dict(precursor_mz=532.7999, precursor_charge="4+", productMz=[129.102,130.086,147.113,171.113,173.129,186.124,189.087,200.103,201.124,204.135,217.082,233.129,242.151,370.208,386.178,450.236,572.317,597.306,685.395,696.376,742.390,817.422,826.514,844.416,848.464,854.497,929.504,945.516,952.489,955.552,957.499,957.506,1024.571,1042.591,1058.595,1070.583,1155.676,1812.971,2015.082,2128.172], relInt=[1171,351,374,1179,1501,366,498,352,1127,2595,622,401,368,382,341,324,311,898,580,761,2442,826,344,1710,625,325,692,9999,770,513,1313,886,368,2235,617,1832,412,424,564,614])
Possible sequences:
1) LSEVRKEDILPYLRPDGK	99%
Elemental formula: C95H158N26O29; Calculated monoisotopic mass: 2127.1688 Da; Error: +0.8 ppm; Bond coverage: 10 of 17; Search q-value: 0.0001; From protein: S-adenosylmethionine synthase (metK, P54419); Taxon: Bacillus subtilis; Precursor neutral mass: 2127.170 Da; Order not shown by the fragments: E3-D8, R14-D16
Ion assignments: 129.10 y1-H2O | 130.09 y1-NH3 | 147.11 y1 | 173.13 a2 | 186.12 y2-H2O | 189.09 int(SE-CO) | 201.12 b2 | 204.14 y2 | 217.08 int(SE) | 572.32 y5 | 685.40 y6 | 742.39 int(PYLRPD) | 848.46 y7 | 929.50 a8 | 945.52 y8 | 957.50 b8 | 1042.59 a9 | 1058.60 y9 | 1070.58 b9 | 2015.08 y17 | 2128.17 precursor

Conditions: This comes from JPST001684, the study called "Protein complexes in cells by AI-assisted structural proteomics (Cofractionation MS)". This sample is of Bacillus subtilis subsp. subtilis str. 168 origin. Recorded for this sample: strain: 168. For digestion, trypsin was used. Instrument | Q Exactive.